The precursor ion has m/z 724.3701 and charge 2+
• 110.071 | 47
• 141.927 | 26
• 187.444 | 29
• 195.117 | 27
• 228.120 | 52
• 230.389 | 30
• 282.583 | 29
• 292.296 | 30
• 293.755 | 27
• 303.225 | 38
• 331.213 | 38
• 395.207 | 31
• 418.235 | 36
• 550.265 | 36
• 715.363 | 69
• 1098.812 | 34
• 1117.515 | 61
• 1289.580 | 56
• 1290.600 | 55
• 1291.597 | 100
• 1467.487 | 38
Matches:
- (tmt)-TTSESSAHSVGR (90%)
Modifications: a TMT 6/10/11-plex tag on the N-terminus | Molecular formula: C55[13C]4H99N18[15N]O23 | Monoisotopic mass: 1446.7266 Da | Precursor mass error: -0.6 ppm | Share of listed intensity explained: 37% | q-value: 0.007 | Organism: Gallus gallus | Observed mass: 1446.726 Da | Order not fixed by the main ion series: T2-H8, V10-R12
Assigned peaks: 110.071 Imm-H, 303.225 a1, 331.213 b1, 418.235 y4, 550.265 b9-H2O++, 715.363 p-H2O++, 1117.515 b9

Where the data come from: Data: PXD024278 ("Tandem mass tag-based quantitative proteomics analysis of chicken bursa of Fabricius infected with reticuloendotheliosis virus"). Organism: Gallus gallus. The sample: strain: specific-pathogen-free chicken; material: bursa of Fabricius; fraction: 5. Digestion enzyme: trypsin. Note that the data were acquired on Q Exactive Plus with HCD fragmentation.